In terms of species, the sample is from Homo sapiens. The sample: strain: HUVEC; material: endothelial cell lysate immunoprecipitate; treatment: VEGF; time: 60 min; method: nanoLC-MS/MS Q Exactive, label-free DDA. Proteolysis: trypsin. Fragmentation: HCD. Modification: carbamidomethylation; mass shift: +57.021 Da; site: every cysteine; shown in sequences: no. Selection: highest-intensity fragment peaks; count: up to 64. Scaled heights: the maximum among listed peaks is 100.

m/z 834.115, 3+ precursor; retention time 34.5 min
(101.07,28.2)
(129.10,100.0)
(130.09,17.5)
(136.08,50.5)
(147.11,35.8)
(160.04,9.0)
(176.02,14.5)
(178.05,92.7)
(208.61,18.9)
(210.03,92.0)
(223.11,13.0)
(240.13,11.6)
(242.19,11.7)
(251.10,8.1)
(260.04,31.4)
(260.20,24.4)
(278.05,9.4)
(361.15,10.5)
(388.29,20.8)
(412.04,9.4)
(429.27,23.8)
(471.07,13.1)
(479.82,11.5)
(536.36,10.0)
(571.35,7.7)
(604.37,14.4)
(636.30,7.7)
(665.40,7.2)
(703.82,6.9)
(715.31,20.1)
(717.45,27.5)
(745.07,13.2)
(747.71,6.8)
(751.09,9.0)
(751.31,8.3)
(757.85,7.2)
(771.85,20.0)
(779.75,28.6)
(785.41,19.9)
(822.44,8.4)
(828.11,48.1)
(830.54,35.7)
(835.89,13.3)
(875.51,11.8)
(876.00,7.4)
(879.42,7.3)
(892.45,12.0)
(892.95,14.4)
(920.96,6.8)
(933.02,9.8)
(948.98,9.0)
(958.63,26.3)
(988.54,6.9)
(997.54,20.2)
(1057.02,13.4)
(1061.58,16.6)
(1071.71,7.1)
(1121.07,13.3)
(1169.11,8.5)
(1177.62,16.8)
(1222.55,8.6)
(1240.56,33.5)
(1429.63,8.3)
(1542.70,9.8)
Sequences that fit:
1. YSQKEDKYEEEIKILTDKLK (0.99)
PTMs: none
Molecular formula: C112H182N26O38
Calculated monoisotopic mass: 2499.3108 Da
Explained intensity: 62%
Bond coverage: 16 of 19
Peak identities: 129.10 y1-H2O, 136.08 imm Y, 828.11 prec-H2O³⁺, 147.11 y1, 830.54 y7, 779.75 y19³⁺, 101.07 imm Q, 717.45 y6, 958.63 y8, 260.20 y2, 388.29 y3, 997.54 y16²⁺, 715.31 b11²⁺, 771.85 b12²⁺, 130.09 y1-NH3, 1177.62 b19²⁺, 1061.58 y17²⁺, 892.95 b14²⁺ 13C, 604.37 y5, 1057.02 b17²⁺, 835.89 b13²⁺, 1121.07 b18²⁺, 223.11 a2, 892.45 b14²⁺, 875.51 y14²⁺, 242.19 y2-H2O, 479.82 y8²⁺, 361.15 b3-H2O, 536.36 y9²⁺, 1542.70 b12, 933.02 y15²⁺, 948.98 b15²⁺, 1429.63 b11, 251.10 b2, 636.30 b5, 879.42 b7, 665.40 y11²⁺, 1071.71 y9, 988.54 y16-H2O²⁺